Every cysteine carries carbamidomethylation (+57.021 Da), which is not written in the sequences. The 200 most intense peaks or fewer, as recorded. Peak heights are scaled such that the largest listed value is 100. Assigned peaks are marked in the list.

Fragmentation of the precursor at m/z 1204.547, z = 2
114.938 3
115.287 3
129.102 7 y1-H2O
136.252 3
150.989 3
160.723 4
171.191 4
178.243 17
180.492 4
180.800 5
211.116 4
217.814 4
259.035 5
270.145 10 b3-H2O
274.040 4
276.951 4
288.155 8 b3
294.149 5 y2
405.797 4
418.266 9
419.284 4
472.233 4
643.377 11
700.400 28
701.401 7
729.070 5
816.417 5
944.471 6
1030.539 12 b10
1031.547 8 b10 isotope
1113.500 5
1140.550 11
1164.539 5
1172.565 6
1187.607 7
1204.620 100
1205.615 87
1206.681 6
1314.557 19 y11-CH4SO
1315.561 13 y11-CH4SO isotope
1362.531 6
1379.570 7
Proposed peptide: SSLLEGSDKIPEGHYEEENM(ox)K
Certainty: 60%
Precursor neutral mass: 2407.079 Da

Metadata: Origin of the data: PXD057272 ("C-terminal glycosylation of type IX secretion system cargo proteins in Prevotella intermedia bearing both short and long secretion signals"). Sample organism: Prevotella intermedia ATCC 25611 = DSM 20706. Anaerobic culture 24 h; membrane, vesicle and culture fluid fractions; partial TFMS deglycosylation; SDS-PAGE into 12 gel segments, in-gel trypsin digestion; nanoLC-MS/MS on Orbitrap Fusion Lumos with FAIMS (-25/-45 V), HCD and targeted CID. Conditions of this sample: strain: ATCC 25611; medium: brain-heart infusion and tryptic soy broth with hemin, vitamin K and cysteine; time: 24 h growth. The peptides result from digestion with trypsin. Instrument = Orbitrap Fusion Lumos.